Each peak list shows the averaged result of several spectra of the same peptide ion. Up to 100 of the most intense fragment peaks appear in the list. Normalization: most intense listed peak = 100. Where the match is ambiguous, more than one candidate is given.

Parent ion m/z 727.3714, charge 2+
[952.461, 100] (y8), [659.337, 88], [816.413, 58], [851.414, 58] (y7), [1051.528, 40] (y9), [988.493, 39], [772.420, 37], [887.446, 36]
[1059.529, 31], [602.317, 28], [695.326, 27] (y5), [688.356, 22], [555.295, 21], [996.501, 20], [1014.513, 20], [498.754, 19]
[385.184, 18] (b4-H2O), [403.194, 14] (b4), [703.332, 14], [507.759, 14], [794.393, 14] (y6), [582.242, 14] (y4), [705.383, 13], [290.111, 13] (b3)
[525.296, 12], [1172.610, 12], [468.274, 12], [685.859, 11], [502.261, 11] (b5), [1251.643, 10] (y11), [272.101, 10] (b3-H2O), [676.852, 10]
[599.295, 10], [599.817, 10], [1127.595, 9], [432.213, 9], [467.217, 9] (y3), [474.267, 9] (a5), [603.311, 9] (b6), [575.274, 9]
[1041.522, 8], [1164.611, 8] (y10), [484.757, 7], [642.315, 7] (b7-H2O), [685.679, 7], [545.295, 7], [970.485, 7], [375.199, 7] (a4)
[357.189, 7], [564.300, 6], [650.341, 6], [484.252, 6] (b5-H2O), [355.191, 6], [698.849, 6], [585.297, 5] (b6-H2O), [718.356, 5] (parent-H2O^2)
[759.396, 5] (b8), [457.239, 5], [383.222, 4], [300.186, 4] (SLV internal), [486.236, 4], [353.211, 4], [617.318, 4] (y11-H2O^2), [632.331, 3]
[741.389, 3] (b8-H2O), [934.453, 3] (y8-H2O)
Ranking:
#1 AMSLVTGVLDYER | 99%
Modified residues: none
Chemical formula: C63H104N16O21S
Calculated monoisotopic mass: 1452.7283 Da
Share of listed intensity explained: 39%
Backbone bonds with an ion: 9 of 12
Residues whose order the peaks leave open: A1-M2, Y11-R13

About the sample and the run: The biological source of the sample is Zea mays. Fragmented using CID.